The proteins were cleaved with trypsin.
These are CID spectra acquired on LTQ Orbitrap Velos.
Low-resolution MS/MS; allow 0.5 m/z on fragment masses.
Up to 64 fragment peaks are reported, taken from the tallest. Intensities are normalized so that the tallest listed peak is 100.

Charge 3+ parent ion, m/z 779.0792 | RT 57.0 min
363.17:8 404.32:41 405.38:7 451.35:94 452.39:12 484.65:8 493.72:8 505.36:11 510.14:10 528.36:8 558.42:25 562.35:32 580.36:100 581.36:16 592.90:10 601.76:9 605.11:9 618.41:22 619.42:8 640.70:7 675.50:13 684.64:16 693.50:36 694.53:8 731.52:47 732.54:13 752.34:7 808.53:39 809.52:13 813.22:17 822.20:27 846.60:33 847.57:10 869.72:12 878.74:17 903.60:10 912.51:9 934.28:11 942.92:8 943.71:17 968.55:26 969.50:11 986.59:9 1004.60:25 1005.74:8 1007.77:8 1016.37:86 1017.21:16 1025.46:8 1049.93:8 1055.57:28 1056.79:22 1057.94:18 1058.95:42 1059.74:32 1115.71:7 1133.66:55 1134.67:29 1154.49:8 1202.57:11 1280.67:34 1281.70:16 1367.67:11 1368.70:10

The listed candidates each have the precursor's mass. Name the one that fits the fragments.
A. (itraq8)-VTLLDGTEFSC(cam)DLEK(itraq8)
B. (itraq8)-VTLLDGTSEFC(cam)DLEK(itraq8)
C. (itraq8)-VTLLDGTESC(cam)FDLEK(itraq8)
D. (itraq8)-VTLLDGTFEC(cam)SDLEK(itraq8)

A, which is (itraq8)-VTLLDGTEFSC(cam)DLEK(itraq8).

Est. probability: 99%
Identified fragments:
- 580.36: y2
- 451.35: y1
- 1133.66: b8
- 731.52: b4
- 404.32: b1
- 808.53: y4
- 693.50: y3
- 1280.67: b9
- 846.60: b5
- 562.35: y2-H2O
- 1134.67: b8 13C
- 1055.57: y6
- 822.20: b12(2+)
- 968.55: y5
- 558.42: b8-H2O(2+)
- 1004.60: b7
- 618.41: b3
- 878.74: b13(2+)
- 581.36: y2 13C
- 1281.70: b9 13C
- 684.64: b10(2+)
- 732.54: b4 13C
- 809.52: y4 13C
- 675.50: y3-H2O or b10-H2O(2+)
- 452.39: y1 13C
- 969.50: y5 13C
- 505.36: b2
- 1367.67: b10
- 1202.57: y7
- 903.60: b6
- 847.57: b5 13C
- 1368.70: b10 13C
- 592.90: y7-H2O(2+)
- 601.76: y7(2+)
- 986.59: b7-H2O
- 528.36: y6(2+)
- 942.92: b14(2+)
- 694.53: y3 13C
- 619.42: b3 13C
- 493.72: b7-H2O(2+)
- 1005.74: b7 13C
- 405.38: b1 13C
- 640.70: b9(2+)
- 1115.71: b8-H2O